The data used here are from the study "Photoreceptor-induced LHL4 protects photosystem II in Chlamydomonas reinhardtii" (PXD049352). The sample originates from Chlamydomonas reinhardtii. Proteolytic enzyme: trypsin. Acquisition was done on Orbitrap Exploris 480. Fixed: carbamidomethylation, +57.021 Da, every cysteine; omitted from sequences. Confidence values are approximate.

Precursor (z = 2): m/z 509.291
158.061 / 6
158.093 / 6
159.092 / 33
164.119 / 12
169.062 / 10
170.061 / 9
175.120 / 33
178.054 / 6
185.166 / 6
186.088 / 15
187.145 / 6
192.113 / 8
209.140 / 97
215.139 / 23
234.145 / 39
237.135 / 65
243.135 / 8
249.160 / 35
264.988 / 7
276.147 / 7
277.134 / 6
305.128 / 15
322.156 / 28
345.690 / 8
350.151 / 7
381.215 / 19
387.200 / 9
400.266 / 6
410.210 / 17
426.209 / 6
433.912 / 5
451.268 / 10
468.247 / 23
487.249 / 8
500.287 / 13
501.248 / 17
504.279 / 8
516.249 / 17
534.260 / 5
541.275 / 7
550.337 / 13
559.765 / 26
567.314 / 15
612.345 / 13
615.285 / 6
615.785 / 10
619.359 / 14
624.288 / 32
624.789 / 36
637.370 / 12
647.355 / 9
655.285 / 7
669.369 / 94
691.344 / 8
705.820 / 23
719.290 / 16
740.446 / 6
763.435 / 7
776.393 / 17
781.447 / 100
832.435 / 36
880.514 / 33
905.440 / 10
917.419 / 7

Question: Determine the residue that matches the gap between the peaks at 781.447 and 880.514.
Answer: The spacing comes out at 99.067. That corresponds to valine (V), residue mass 99.068.

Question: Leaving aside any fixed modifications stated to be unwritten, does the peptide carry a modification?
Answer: Nope.

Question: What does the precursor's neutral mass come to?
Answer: Result 1016.567 Da; calc: (m/z − 1.00728) × 2.

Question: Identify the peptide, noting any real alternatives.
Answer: HVTLVSFSK - near certain, 99%

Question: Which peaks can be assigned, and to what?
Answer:
* 209.140 = a2
* 234.145 = y2
* 237.135 = b2
* 381.215 = y3
* 451.268 = b4
* 468.247 = y4
* 500.287 = parent-H2O 2+
* 550.337 = b5
* 567.314 = y5
* 619.359 = b6-H2O
* 637.370 = b6
* 763.435 = y7-H2O
* 781.447 = y7
* 880.514 = y8

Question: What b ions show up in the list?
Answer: b2, b4, b5 and b6.